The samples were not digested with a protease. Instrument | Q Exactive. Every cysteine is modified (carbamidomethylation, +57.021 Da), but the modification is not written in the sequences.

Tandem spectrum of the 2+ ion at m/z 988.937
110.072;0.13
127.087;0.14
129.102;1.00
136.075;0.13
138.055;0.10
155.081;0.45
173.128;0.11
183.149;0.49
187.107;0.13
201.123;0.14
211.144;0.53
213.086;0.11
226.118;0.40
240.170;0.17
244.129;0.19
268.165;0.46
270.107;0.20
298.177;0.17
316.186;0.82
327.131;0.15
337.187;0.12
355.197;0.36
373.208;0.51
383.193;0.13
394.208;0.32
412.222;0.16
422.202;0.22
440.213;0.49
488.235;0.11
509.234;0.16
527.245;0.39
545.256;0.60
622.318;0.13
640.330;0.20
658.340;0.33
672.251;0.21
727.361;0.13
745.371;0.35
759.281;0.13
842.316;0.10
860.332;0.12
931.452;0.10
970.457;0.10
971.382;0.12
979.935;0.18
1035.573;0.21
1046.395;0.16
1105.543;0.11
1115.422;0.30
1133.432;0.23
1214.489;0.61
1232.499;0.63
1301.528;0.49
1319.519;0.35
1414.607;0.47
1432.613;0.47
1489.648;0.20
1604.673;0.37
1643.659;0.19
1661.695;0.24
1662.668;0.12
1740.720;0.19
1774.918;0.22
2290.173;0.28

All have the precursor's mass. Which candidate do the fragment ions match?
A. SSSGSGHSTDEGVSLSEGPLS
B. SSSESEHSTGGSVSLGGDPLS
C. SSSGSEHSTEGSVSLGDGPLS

Option C, SSSGSEHSTEGSVSLGDGPLS. Matching b and y ions: 4 for A, 12 for B and 17 for C.

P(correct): 99%
Ions assigned:
110.072: Imm-H
127.087: int(GP-28)
155.081: int(GP)
183.149: int(PL-28)
187.107: int(SV)
201.123: y2-18
211.144: int(PL)
226.118: int(GSV-18)
244.129: int(GSV)
268.165: int(GPL)
270.107: int(DGP)
298.177: y3-18
316.186: y3
327.131: int(GDGP)
355.197: y4-18
373.208: y4
383.193: int(DGPL)
488.235: y5
527.245: y6-18
545.256: y6
640.330: y7-18
658.340: y7
672.251: b7
727.361: y8-18
745.371: y8
759.281: b8
842.316: b9-18
860.332: b9
971.382: b10-18
979.935: precursor-18^2
1046.395: b11
1115.422: b12-18
1133.432: b12
1214.489: b13-18
1232.499: b13
1301.528: b14-18
1319.519: b14
1414.607: b15-18
1432.613: b15
1489.648: b16
1604.673: b17
1643.659: b18-18
1661.695: b18
1740.720: b19-18